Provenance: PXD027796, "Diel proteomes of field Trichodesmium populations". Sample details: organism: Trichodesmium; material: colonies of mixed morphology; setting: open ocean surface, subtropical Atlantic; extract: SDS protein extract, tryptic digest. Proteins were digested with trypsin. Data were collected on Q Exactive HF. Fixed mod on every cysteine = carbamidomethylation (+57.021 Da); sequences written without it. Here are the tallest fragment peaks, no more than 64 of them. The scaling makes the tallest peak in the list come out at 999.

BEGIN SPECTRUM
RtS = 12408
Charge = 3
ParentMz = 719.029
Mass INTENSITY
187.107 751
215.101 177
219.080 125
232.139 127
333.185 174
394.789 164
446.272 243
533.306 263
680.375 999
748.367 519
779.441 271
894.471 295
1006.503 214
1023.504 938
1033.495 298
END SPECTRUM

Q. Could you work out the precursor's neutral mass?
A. Evaluating 3 × (m/z − 1.00728) gives 2154.065 Da.

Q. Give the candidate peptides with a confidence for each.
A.
#1 DVDKPFLM(+15.99)AVEDVFSITGR (confidence 99%)

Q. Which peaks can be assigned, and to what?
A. 232.139: y2, 333.185: y3, 446.272: y4, 533.306: y5, 680.375: y6, 779.441: y7, 894.471: y8, 1023.504: y9, 215.101: b2, 1033.495: b9, 1006.503: y9-NH3, 187.107: a2, 219.080: int. M(+15.99)A

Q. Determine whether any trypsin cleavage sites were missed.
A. None were missed.

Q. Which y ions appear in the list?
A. y2, y3, y4, y5, y6, y7, y8 and y9.